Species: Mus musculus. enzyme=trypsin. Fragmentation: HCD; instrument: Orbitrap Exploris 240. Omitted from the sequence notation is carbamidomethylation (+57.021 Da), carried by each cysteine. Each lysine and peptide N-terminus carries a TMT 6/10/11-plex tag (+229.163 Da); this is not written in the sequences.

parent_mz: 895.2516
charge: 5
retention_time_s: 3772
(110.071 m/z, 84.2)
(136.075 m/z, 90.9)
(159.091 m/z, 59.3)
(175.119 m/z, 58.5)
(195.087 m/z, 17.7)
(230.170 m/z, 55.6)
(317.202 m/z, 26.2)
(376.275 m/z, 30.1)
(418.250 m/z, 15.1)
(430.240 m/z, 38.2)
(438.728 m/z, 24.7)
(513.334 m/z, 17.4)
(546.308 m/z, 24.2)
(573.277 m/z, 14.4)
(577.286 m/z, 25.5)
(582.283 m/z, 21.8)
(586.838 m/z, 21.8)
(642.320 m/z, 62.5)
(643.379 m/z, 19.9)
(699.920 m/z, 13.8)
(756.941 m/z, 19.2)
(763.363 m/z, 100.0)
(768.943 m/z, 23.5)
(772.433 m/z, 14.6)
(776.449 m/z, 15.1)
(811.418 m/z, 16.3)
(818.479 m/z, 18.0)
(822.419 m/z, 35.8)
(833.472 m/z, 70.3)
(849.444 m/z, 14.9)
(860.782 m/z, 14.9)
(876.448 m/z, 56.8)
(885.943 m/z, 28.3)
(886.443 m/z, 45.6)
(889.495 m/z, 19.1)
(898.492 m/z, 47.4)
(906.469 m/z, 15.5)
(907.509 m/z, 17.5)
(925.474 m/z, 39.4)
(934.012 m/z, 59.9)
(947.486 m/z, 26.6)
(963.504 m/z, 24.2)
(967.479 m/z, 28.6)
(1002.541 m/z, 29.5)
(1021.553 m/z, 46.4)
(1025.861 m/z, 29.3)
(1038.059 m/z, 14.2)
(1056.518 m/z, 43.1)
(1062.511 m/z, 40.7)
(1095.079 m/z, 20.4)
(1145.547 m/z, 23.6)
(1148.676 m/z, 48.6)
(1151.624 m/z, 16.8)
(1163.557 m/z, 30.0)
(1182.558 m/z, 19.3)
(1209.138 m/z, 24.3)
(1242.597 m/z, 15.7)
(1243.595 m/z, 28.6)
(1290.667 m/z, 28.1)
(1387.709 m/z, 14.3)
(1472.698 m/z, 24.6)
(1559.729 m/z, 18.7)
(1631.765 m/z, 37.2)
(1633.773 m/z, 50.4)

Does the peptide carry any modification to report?
No, none.

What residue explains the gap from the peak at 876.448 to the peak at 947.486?
Taking the difference yields 71.038, in agreement with alanine (A), residue mass 71.037.

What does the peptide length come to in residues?
The peptide is 37 residues long.

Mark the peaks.
175.119 = y_1 +R, 811.418 = y_8, 1021.553 = y_10 +PI, 768.943 = y_13 2+ +TGK, 818.479 = y_14 2+ +V, 898.492 = y_15 2+ +C, 934.012 = y_16 2+ +A, 1002.541 = y_17 2+ +H, 1038.059 = y_18 2+ +A, 1095.079 = y_19 2+ +N, 1151.624 = y_20 2+ +I, 1209.138 = y_21 2+ +D, 1290.667 = y_22 2+ +Y, 860.782 = y_22 3+, 906.469 = y_23 3+ +H, 1387.709 = y_24 2+ +G, 925.474 = y_24 3+, 1025.861 = y_27 3+ +STI, 577.286 = b_3 +EMS, 763.363 = b_4 +W, 876.448 = b_5 +I, 947.486 = b_6 +A, 1062.511 = b_7 +D, 1163.557 = b_8 +T, 889.495 = y_15-H2O 2+, 1145.547 = b_8-H2O, 195.087 = int. GH, 110.071 = Imm-H, 136.075 = Imm-Y, 159.091 = Imm-W, 230.170 = cleaved tag

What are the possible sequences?
EMSWIADTYASTIGHYDINAHACVTGKPISQGGIHGR (confidence 0.99)

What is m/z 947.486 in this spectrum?
Peak at m/z 947.486, assigned b_6: the first 6 residues (EMSWIA), charge 1+.

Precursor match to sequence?
Calculation gives m/z 895.2514, hence an error of +0.2 ppm.

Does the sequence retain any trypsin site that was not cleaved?
No site was missed.